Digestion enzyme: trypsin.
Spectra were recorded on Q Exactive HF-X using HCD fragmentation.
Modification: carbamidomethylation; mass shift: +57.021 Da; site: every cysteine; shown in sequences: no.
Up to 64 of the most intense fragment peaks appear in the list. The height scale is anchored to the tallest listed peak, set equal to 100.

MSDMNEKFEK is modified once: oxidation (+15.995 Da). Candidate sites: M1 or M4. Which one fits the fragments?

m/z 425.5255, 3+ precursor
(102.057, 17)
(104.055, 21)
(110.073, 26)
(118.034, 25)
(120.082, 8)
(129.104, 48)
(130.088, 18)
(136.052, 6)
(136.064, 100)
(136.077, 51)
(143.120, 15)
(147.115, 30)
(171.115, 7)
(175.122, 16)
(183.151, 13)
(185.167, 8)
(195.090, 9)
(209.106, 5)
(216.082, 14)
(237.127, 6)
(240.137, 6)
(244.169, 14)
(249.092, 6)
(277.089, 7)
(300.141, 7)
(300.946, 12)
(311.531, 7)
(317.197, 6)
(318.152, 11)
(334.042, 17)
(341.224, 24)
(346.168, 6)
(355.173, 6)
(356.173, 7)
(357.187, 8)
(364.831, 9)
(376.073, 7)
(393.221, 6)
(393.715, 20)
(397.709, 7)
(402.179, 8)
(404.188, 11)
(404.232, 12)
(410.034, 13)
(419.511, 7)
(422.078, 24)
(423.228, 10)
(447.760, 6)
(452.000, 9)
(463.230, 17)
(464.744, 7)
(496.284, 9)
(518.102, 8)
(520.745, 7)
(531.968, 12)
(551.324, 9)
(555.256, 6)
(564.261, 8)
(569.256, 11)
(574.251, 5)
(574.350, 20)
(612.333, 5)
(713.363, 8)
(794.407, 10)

The location is M1: M(+15.99)SDMNEKFEK. Take y7^2 at 463.230, y8^2 at 520.745 and y9^2 at 564.261: this evidence fits M1 and not M4.

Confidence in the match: 99%
Peak annotations:
m/z 129.104: y1-H2O
m/z 147.115: y1
m/z 104.055: immonium M
m/z 130.088: y1-NH3
m/z 463.230: y7^2
m/z 102.057: immonium E
m/z 404.188: prec-CH4SO^3
m/z 423.228: y3
m/z 794.407: y6
m/z 551.324: y4
m/z 120.082: immonium F
m/z 564.261: y9^2
m/z 397.709: y6^2
m/z 520.745: y8^2
m/z 555.256: y9-H2O^2